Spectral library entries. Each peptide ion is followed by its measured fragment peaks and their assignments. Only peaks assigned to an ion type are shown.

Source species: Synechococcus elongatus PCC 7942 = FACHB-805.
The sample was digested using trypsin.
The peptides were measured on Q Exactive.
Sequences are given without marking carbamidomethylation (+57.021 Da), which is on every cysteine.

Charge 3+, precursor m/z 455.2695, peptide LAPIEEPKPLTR
102.055[22%] immonium E
157.134[68%] a2
158.092[15%] y1-NH3
175.119[74%] y1
185.128[30%] b2
243.655[16%] y4 2+
356.229[14%] y6 2+
411.745[13%] y7-H2O 2+
486.303[100%] y4
541.813[14%] y9 2+
711.450[57%] y6
840.493[17%] y7
969.535[37%] y8
ID confidence: 0.99

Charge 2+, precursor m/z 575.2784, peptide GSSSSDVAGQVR
101.071[24%] immonium Q
117.066[16%] a2
127.050[7%] b2-H2O
129.066[14%] AG internal
145.061[26%] b2
147.076[24%] SS-CO internal
157.061[20%] SS-H2O internal
158.092[9%] y1-NH3
175.072[19%] SS internal
175.119[39%] y1
186.087[16%] GQ internal
214.082[28%] b3-H2O
257.124[12%] AGQ internal
257.160[12%] y2-NH3
272.087[10%] SSD-H2O internal
274.187[12%] y2
290.098[8%] SSD internal
301.114[9%] b4-H2O
459.267[67%] y4
530.304[100%] y5
629.372[54%] y6
744.399[51%] y7
831.430[42%] y8
918.466[26%] y9
1005.492[11%] y10
ID confidence: 0.99

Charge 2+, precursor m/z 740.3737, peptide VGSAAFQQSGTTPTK
101.071[11%] immonium Q
120.081[49%] immonium F
129.102[20%] a2
130.086[9%] y1-NH3
131.081[11%] SA-CO internal
143.081[10%] AA internal
145.061[9%] GS internal
147.113[23%] y1
157.097[38%] b2
159.076[16%] SA internal
171.113[14%] TP-CO internal
191.117[11%] AF-CO internal
198.087[38%] QS-H2O internal
199.108[22%] TP internal
212.103[10%] SAA-H2O internal
216.098[26%] QS internal
219.113[9%] AF internal
226.118[38%] b3-H2O
230.113[14%] SAA internal
244.129[33%] b3
248.160[17%] y2
257.124[6%] QQ internal
276.134[17%] FQ internal
287.135[49%] GSAA internal
287.170[9%] a4
297.155[23%] b4-H2O
315.165[8%] b4
327.202[12%] y3-H2O
345.213[100%] y3
347.172[8%] AFQ internal
358.208[10%] a5
368.193[11%] b5-H2O
386.203[10%] b5
446.261[32%] y4
547.307[6%] y5
604.330[21%] y6
691.361[41%] y7
801.410[8%] y8-H2O
802.395[22%] y8-NH3
819.419[26%] y8
929.469[11%] y9-H2O
930.452[26%] y9-NH3
947.477[28%] y9
1077.520[6%] y10-NH3
1094.546[47%] y10
1165.581[25%] y11
ID confidence: 0.99